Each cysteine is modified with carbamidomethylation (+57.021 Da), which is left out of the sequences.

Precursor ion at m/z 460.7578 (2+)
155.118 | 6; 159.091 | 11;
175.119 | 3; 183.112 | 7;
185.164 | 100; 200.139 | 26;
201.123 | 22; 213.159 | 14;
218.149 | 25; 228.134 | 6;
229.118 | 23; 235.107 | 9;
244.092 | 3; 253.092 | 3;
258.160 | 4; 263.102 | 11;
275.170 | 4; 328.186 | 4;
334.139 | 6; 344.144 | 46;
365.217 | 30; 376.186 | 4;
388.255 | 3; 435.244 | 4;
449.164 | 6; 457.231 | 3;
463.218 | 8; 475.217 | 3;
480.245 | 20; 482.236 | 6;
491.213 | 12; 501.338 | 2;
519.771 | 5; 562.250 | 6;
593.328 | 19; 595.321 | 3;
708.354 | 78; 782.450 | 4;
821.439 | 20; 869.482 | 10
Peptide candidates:
  VIDIDFAK [high]
Chemical formula: C43H69N9O13; Calculated monoisotopic mass: 919.5015 Da; Bond coverage: 6 of 7; From protein: MaoC domain protein (SPO3152, Q5LNQ1); Residues: 126-133; Precursor neutral mass: 919.501 Da; Residues whose order the peaks leave open: A7-K8
Fragment annotation: 185.164 is a2 | 200.139 is y2-H2O | 201.123 is y2-NH3 | 213.159 is b2 | 218.149 is y2 | 229.118 is int(ID) | 235.107 is int(DF-CO) | 263.102 is int(DF) | 328.186 is b3 | 334.139 is int(DFA) | 344.144 is int(DID) | 365.217 is y3 | 376.186 is int(IDF) | 457.231 is int(IDID) | 463.218 is y4-NH3 | 480.245 is y4 | 491.213 is int(DIDF) | 593.328 is y5 | 708.354 is y6 | 821.439 is y7

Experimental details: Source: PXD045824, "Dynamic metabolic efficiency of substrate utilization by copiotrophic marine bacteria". The study covers Alteromonas macleodii and Ruegeria pomeroyi DSS-3. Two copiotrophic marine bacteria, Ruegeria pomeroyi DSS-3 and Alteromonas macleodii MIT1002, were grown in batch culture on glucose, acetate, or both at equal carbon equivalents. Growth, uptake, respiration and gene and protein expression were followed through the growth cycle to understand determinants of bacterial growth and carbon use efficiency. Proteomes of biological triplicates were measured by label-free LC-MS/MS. Experimental condition: strain: DSS-3; material: cells; medium: acetate. Peptides were produced with trypsin as the protease. For these measurements the instrument was Orbitrap Fusion.